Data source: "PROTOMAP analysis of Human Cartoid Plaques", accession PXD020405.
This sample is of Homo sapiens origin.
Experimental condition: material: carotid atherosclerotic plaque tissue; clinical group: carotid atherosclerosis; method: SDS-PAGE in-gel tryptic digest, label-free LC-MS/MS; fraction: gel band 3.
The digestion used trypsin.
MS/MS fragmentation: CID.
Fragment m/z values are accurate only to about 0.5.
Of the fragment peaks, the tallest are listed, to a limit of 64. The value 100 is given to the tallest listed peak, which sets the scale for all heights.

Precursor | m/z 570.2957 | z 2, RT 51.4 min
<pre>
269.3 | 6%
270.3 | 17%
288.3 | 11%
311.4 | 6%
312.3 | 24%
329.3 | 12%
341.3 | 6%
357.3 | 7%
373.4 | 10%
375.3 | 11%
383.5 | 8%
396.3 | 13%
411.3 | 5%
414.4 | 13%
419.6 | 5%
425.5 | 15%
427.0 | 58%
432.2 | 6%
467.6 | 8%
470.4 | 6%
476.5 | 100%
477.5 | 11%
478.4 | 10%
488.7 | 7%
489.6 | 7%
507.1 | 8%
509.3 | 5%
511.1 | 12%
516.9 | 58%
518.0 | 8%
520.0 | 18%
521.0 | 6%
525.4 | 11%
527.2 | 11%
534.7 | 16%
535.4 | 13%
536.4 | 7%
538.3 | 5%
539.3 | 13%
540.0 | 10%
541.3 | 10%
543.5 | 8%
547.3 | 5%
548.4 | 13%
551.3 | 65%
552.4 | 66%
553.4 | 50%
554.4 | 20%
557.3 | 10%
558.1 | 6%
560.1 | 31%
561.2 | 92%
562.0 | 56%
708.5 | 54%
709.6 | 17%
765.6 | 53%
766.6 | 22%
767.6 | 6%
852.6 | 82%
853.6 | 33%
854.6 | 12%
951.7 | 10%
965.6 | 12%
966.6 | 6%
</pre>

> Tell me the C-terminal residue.
R (arginine).

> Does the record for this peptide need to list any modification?
No modification to report.

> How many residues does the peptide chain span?
Length: 11 residues.

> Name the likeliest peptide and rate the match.
TSVSGPGEHLR, probability 99%

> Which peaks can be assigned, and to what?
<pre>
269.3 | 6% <unassigned>
270.3 | 17% <b3-H2O or y2-H2O>
288.3 | 11% <b3 or y2>
311.4 | 6% <unassigned>
312.3 | 24% <unassigned>
329.3 | 12% <unassigned>
341.3 | 6% <unassigned>
357.3 | 7% <b4-H2O>
373.4 | 10% <unassigned>
375.3 | 11% <b4>
383.5 | 8% <y7^2>
396.3 | 13% <unassigned>
411.3 | 5% <unassigned>
414.4 | 13% <b5-H2O>
419.6 | 5% <unassigned>
425.5 | 15% <y3>
427.0 | 58% <y8^2 or b9^2>
432.2 | 6% <unassigned>
467.6 | 8% <unassigned>
470.4 | 6% <unassigned>
476.5 | 100% <y9^2>
477.5 | 11% <unassigned>
478.4 | 10% <unassigned>
488.7 | 7% <unassigned>
489.6 | 7% <unassigned>
507.1 | 8% <unassigned>
509.3 | 5% <unassigned>
511.1 | 12% <unassigned>
516.9 | 58% <unassigned>
518.0 | 8% <unassigned>
520.0 | 18% <y10^2>
521.0 | 6% <unassigned>
525.4 | 11% <unassigned>
527.2 | 11% <unassigned>
534.7 | 16% <unassigned>
535.4 | 13% <unassigned>
536.4 | 7% <unassigned>
538.3 | 5% <unassigned>
539.3 | 13% <unassigned>
540.0 | 10% <unassigned>
541.3 | 10% <unassigned>
543.5 | 8% <unassigned>
547.3 | 5% <unassigned>
548.4 | 13% <unassigned>
551.3 | 65% <unassigned>
552.4 | 66% <unassigned>
553.4 | 50% <unassigned>
554.4 | 20% <y4>
557.3 | 10% <unassigned>
558.1 | 6% <unassigned>
560.1 | 31% <unassigned>
561.2 | 92% <parent-H2O^2>
562.0 | 56% <unassigned>
708.5 | 54% <y6>
709.6 | 17% <y6+i>
765.6 | 53% <y7>
766.6 | 22% <y7+i>
767.6 | 6% <unassigned>
852.6 | 82% <y8>
853.6 | 33% <y8+i>
854.6 | 12% <unassigned>
951.7 | 10% <y9>
965.6 | 12% <b10>
966.6 | 6% <b10+i>
</pre>

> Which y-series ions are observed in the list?
y3, y4, y6, y7, y8, y9 and y10.

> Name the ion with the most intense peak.
Ion: y9^2. m/z: 476.5. Corresponds to the last 9 residues (VSGPGEHLR), charge 2+.

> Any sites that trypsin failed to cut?
Zero missed sites.

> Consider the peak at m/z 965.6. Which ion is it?
What appears at m/z 965.6 is b10, namely the first 10 residues (TSVSGPGEHL), charge 1+.